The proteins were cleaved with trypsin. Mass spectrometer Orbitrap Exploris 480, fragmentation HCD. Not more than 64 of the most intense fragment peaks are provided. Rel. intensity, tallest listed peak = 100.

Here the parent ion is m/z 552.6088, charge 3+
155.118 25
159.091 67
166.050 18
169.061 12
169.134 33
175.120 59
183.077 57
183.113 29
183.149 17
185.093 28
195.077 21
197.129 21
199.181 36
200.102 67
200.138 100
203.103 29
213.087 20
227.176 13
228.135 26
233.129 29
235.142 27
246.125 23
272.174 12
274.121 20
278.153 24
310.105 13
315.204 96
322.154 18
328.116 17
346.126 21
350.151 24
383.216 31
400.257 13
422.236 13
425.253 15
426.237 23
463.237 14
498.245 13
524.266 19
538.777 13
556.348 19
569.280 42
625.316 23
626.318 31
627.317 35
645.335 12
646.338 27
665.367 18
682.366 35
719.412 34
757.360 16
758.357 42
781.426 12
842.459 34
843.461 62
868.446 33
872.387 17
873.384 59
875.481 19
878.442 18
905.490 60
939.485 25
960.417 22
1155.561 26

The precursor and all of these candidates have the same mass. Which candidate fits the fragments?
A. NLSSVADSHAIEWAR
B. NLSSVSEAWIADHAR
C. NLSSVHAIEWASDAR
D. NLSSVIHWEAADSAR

It is B, NLSSVSEAWIADHAR. Matched b and y fragment ions: 3 for A, 9 for B, 4 for C and 4 for D.

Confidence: 0.99
Ions assigned:
- y1, 175.120
- y3, 383.216
- y4, 498.245
- y5, 569.280
- y6, 682.366
- y7, 868.446
- y8, 939.485
- y10, 1155.561
- b2, 228.135
- a2, 200.138
- imm. W, 159.091